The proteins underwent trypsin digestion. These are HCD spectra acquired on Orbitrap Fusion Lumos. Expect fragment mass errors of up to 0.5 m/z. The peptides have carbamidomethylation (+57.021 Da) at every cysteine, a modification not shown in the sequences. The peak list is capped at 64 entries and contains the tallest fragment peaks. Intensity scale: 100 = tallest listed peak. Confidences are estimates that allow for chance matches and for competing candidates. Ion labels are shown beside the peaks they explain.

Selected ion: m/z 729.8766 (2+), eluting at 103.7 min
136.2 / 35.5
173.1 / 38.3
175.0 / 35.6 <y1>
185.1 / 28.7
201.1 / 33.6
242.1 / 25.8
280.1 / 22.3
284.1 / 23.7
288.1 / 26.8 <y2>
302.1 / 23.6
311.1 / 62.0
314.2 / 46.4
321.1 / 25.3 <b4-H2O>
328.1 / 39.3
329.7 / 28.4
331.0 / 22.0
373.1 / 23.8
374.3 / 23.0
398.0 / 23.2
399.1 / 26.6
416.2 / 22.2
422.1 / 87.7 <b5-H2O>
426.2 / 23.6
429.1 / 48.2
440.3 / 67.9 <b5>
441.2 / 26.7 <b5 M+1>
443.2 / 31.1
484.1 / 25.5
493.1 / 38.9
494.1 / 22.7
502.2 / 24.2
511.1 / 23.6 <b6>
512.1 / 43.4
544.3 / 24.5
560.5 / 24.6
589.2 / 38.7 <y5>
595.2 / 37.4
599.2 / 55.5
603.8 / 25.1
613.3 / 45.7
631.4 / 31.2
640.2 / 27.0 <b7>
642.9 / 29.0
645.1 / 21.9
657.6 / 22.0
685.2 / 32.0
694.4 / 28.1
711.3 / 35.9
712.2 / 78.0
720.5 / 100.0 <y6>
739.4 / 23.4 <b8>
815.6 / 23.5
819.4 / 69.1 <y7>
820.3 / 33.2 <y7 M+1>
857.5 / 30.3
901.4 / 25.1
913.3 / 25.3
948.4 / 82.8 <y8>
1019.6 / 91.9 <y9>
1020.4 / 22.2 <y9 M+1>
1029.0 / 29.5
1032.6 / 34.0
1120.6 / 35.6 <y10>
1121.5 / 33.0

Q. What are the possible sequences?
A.
  (-17.03)-QGGITAEVMMGILR (99%)

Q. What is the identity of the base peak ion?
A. It is y6 at m/z 720.5: the last 6 residues (MMGILR), charge 1+.

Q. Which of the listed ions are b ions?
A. b5, b6, b7 and b8.

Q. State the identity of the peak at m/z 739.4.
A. The peak at m/z 739.4 is the ion b8, which here means the first 8 residues (QGGITAEV), charge 1+.

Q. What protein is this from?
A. Secernin-2 (SCRN2, Q96FV2), residues 257 to 270.